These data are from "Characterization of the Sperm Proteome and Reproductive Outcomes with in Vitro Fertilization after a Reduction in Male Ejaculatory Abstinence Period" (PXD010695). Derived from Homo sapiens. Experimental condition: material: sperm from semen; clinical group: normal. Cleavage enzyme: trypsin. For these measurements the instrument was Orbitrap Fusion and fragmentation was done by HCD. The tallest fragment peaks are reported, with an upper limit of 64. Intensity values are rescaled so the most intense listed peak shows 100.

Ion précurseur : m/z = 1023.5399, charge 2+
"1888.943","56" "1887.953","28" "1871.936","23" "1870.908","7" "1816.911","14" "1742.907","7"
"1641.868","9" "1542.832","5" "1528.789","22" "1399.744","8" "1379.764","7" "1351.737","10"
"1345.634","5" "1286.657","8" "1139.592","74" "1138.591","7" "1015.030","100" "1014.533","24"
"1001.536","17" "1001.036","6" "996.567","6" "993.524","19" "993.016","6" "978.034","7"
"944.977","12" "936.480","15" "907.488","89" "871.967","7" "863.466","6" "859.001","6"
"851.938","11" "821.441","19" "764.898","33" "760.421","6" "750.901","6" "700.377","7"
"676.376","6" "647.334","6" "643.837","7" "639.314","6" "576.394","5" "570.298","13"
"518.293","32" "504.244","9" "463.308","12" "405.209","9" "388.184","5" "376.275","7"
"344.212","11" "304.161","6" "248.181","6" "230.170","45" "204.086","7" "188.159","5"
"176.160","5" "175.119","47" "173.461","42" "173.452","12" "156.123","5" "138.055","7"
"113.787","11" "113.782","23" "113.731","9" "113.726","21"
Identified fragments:
- 175.119: y1 +R
- 304.161: y2 +E
- 405.209: y3 +T
- 518.293: y4 +I
- 647.334: y5 +E
- 760.421: y6 +L
- 907.488: y7 +F
- 1379.764: y9 +K[TMT6plex]D
- 1542.832: y10 +Y
- 851.938: y11++ +C[Carbamidomethyl]
- 344.212: b1 +[TMT6plex]-N
- 504.244: b2 +C[Carbamidomethyl]
- 1139.592: b5 +YK[TMT6plex]D
- 1286.657: b6 +F
- 643.837: b6++
- 1399.744: b7 +L
- 700.377: b7++
- 1528.789: b8 +E
- 764.898: b8++
- 1641.868: b9 +I
- 821.441: b9++
- 1742.907: b10 +T
- 871.967: b10++
- 936.480: b11++ +E
- 388.184: y3-NH3
- 639.314: a3
- 1014.533: p-H2O++
- 1015.030: p-NH3++
- 230.170: intact tag
What it could be: {"[TMT6plex]-NC[Carbamidomethyl]YK[TMT6plex]DFLEITER": "99%"}
PTMs: a TMT 6/10/11-plex tag on the N-terminus, carbamidomethylation on C2 and a TMT 6/10/11-plex tag on K4
Precursor error: -0.2 ppm
Share of listed intensity explained: 59%
Backbone bonds with an ion: 10 of 11
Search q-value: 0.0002
Observed mass: 2045.065 Da